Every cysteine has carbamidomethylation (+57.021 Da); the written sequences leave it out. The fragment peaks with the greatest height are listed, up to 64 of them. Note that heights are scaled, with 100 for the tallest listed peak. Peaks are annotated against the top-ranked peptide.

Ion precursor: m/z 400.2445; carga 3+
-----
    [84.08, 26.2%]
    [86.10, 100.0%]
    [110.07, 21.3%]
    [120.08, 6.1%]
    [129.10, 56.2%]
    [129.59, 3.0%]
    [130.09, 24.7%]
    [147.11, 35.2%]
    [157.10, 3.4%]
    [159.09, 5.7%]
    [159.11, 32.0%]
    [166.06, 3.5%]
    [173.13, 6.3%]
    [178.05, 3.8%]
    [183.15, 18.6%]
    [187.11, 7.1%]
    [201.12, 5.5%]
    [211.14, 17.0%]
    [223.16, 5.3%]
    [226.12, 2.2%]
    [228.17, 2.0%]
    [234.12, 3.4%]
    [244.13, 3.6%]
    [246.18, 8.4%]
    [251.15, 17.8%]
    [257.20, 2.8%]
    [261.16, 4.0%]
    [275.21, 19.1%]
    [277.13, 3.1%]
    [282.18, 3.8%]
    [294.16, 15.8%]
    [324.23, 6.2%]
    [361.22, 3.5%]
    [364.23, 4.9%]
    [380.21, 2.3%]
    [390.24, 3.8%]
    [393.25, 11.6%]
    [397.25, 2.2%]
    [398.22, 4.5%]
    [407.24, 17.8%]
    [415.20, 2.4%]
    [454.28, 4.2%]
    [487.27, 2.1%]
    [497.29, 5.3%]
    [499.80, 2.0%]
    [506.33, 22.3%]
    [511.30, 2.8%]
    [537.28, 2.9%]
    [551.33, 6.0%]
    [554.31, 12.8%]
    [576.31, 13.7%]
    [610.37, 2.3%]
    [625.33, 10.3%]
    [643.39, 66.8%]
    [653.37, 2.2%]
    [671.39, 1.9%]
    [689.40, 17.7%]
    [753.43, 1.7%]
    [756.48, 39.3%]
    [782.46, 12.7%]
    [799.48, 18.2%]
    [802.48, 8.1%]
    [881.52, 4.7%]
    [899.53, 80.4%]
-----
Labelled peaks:
147.11  y1+
275.21  y2+
390.24  y3+
576.31  y4+
689.40  y5+
802.48  y6+
899.53  y7+
499.80  y8++
201.12  b2+
397.25  b4+
129.10  y1-H2O+
130.09  y1-NH3+
257.20  y2-H2O+
129.59  y2-NH3++
187.11  y3-NH3++
671.39  y5-H2O+
881.52  y7-H2O+
282.18  b3-H2O+
173.13  a2+
324.23  int. PLL
415.20  int. LWD
753.43  int. PLLWDK
84.08  K-NH3 immonium
86.10  L/I immonium
159.09  W immonium
Ranking:
1) ISVPLLWDKK - confident
Modified residues: none
Chemical formula: C58H95N13O14
Calculated mass: 1197.7121 Da
Precursor mass error: -0.4 ppm
Share of listed intensity explained: 51%
Source protein: GST C-terminal domain-containing protein (NEMVEDRAFT_v1g131971, A7SU84)
Protein positions: 101-110
Observed mass: 1197.712 Da

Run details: Source species: Nematostella vectensis. The protease used was trypsin. The mass spectrometer used for acquisition was Q Exactive. Fragment m/z values are singly charged equivalents where a charge could be assigned, and as recorded otherwise.